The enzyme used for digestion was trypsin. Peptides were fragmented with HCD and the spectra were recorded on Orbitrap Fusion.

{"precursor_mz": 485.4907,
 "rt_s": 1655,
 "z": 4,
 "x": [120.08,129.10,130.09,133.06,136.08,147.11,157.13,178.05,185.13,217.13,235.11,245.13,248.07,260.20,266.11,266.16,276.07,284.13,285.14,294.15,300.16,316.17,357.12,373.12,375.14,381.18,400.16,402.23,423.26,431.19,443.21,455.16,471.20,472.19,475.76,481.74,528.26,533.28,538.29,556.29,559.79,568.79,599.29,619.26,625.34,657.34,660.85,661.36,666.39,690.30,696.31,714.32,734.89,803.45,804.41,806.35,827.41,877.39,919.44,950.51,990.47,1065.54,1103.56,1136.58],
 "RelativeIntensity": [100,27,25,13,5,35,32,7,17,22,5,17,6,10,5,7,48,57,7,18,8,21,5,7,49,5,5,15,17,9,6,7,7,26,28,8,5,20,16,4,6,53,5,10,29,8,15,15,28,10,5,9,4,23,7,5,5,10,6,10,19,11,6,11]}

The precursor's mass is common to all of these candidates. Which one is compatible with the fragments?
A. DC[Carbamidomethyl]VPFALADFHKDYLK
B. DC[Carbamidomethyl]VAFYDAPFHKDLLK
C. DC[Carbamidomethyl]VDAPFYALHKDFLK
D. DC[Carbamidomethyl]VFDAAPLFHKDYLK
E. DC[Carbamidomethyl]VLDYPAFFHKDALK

A: DC[Carbamidomethyl]VPFALADFHKDYLK. Counting the matched b and y ions gives 20 for A, 4 for B, 4 for C, 11 for D and 4 for E.

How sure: 99%
Fragment ions: {"120.08": "immonium F", "129.10": "y1-H2O", "130.09": "y1-NH3", "136.08": "immonium Y", "147.11": "y1", "157.13": "AL-CO internal", "185.13": "AL internal", "217.13": "PF-CO internal", "245.13": "PF internal", "248.07": "a2", "260.20": "y2", "266.16": "HK internal", "276.07": "b2", "285.14": "FH internal", "300.16": "LAD internal", "316.17": "PFA internal", "357.12": "b3-H2O", "375.14": "b3", "400.16": "DFH internal", "402.23": "y6++", "423.26": "y3", "471.20": "ADFH internal", "472.19": "b4", "475.76": "y7++", "528.26": "DFHK internal", "533.28": "y8++", "538.29": "y4", "559.79": "y9-H2O++", "568.79": "y9++", "619.26": "b5", "625.34": "y10++", "660.85": "y11++", "661.36": "y11++ isotope", "666.39": "y5", "690.30": "b6", "803.45": "y6", "950.51": "y7", "1065.54": "y8", "1136.58": "y9"}